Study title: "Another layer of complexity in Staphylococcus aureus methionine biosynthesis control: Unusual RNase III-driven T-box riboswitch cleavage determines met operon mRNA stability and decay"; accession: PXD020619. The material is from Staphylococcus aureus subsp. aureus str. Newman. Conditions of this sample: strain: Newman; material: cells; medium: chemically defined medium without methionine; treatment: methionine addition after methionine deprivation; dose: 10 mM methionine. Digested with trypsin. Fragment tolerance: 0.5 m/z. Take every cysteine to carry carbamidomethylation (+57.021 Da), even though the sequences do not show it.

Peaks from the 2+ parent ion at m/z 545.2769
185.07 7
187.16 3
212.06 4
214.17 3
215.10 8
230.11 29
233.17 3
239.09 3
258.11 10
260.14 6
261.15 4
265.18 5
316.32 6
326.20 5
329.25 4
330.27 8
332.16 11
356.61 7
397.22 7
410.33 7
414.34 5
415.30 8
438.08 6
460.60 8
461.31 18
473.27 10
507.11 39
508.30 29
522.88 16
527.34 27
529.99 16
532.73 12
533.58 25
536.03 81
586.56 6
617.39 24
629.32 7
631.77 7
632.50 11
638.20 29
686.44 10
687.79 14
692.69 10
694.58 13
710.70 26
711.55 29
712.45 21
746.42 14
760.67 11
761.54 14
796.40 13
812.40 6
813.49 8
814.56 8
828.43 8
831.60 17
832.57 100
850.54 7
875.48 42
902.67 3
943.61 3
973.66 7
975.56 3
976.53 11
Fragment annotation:
185.07  y1
332.16  y2
461.31  y3
617.39  y5
746.42  y6
875.48  y7
976.53  y8
215.10  b2
473.27  b4
629.32  b6
326.20  b3-H2O
187.16  a2
316.32  a3
536.03  p-H2O²⁺
Candidate: ITEEGVEFR[Label:13C(6)15N(4)]
Confidence: 99%
Other possibilities: n/a
PTMs: a heavy SILAC label on R9
Chemical formula: C41[13C]6H74N8[15N]4O17
Calculated monoisotopic mass: 1088.5378 Da
Explained intensity: 27%
Bonds covered: 7 of 8
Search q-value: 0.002
Protein: Queuine tRNA-ribosyltransferase (tgt, A6QHI1)
Residues: 109-117
Taxon: Staphylococcus aureus